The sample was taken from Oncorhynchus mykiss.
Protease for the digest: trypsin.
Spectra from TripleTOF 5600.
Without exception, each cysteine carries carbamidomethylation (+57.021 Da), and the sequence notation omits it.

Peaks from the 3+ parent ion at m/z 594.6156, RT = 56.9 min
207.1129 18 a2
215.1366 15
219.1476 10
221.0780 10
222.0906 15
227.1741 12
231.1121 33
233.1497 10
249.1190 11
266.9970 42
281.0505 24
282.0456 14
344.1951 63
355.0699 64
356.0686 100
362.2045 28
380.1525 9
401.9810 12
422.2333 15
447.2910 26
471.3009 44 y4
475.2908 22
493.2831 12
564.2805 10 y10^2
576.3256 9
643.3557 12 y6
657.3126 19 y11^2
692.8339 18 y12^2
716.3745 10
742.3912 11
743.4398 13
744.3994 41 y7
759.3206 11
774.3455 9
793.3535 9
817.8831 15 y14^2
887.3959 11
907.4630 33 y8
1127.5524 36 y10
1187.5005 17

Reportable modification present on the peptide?
None.

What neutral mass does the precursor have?
Neutral mass = 3 × (m/z − 1.00728) = 1780.825 Da.

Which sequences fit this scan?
{"FSYAWGYYTGDPAKR": "99%"}

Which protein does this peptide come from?
Glutathione S-transferase 3, mitochondrial (A0A8C7SIJ7), residues 98 to 112 (other genes whose proteins hold it: 1).

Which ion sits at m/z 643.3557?
The signal at m/z 643.3557 is annotated y6: the last 6 residues (GDPAKR), charge 1+.

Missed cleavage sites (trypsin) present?
The chain stayed uncut after K14, which makes 1.

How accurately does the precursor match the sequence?
Taking 594.6142 as the calculated m/z, the error equals +2.3 ppm.